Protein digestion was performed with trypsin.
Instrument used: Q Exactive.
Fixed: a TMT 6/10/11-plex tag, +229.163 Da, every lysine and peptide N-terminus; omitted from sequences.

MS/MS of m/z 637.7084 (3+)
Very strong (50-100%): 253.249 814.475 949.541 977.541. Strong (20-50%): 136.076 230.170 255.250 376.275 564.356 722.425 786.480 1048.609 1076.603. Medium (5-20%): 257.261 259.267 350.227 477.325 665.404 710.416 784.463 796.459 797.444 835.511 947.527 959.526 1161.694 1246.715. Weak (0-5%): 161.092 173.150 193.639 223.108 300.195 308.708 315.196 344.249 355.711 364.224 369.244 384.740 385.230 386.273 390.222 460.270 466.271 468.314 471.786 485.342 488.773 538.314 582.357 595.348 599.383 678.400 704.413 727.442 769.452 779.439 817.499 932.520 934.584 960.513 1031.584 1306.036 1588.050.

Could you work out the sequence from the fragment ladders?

With m/z 637.7084 and charge 3+, the precursor has a neutral mass of 1910.103 Da.

y fragments, read from the C-terminus, starting with one water and one proton (19.018):
y1 376.275: +357.257 = K(+229.16)
y2 477.325: +101.050 = T
y3 564.356: +87.031 = S
y4 665.404: +101.048 = T
y5 722.425: +57.021 = G
y6 835.511: +113.086 = L/I
y7 934.584: +99.073 = V
Delta mass, final y ion to intact peptide (MH+): 976.53 = a stretch of undetermined residues

b ions read from the N-terminal end; the starting point is a proton (1.007):
b1 386.273: +385.266 = R with the terminal +229.16
b2 485.342: +99.069 = V
b3 599.383: +114.041 = N
b4 727.442: +128.059 = Q
b5 814.475: +87.033 = S
b6 977.541: +163.066 = Y
b7 1076.603: +99.062 = V
b9 1246.715: +170.112 = a gap that fits A + V, or G + L/I (order open)

The assignment is RVNQSYVIGTSTK, and calculation gives its mass as 1910.099 Da. Telling L from I takes more than these masses.

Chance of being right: 0.99
Labelled peaks:
376.28: y1
477.33: y2
564.36: y3
665.40: y4
722.43: y5
835.51: y6
934.58: y7
386.27: b1
193.64: b1²⁺
485.34: b2
599.38: b3
300.20: b3²⁺
727.44: b4
364.22: b4²⁺
814.48: b5
977.54: b6
1076.60: b7
595.35: b8²⁺
1246.72: b9
704.41: y5-H2O
817.50: y6-H2O
468.31: b2-NH3
582.36: b3-NH3
710.42: b4-NH3
355.71: b4-NH3²⁺
796.46: b5-H2O
797.44: b5-NH3
959.53: b6-H2O
960.51: b6-NH3
786.48: a5
949.54: a6
1048.61: a7
136.08: Y immonium
230.17: whole tag